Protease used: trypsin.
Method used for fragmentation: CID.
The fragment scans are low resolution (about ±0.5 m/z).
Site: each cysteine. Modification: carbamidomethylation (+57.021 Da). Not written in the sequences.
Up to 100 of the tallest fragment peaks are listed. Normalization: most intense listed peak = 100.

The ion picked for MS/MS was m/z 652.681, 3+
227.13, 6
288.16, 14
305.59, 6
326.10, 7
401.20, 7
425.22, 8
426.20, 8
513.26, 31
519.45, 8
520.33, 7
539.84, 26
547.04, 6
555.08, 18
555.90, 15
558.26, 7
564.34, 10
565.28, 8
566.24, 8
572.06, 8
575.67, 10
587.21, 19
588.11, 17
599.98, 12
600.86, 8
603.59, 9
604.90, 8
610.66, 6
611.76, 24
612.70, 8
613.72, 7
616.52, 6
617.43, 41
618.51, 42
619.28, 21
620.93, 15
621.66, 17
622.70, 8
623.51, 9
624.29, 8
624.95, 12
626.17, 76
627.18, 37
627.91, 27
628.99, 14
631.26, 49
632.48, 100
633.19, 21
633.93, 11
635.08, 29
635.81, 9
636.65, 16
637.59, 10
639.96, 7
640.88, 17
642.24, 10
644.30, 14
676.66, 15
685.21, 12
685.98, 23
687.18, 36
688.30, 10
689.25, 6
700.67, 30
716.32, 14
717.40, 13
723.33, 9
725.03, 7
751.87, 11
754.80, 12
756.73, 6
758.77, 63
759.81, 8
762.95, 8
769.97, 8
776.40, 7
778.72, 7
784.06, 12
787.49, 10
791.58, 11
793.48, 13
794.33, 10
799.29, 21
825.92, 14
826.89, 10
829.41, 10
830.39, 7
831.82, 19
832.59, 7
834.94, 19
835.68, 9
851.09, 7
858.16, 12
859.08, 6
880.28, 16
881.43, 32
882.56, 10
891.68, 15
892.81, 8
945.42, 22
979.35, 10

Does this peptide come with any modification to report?
No, none.

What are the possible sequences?
ELQSQGRQEALEWLIR [very high, 99%]

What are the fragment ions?
b7 799.29
b14 2+ 834.94
y4 587.21
b11 2+ 620.93
b15 2+ 891.68
y5 716.32
y2 288.16
y13 2+ 793.48
b10 2+ 564.34
y6 829.41
y3 401.20

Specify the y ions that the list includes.
y2, y3, y4, y5, y6 and y13.

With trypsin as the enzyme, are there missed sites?
The number of missed sites is 1: after R7.

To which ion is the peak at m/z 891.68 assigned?
Peak at m/z 891.68, assigned b15 2+: the first 15 residues (ELQSQGRQEALEWLI), charge 2+.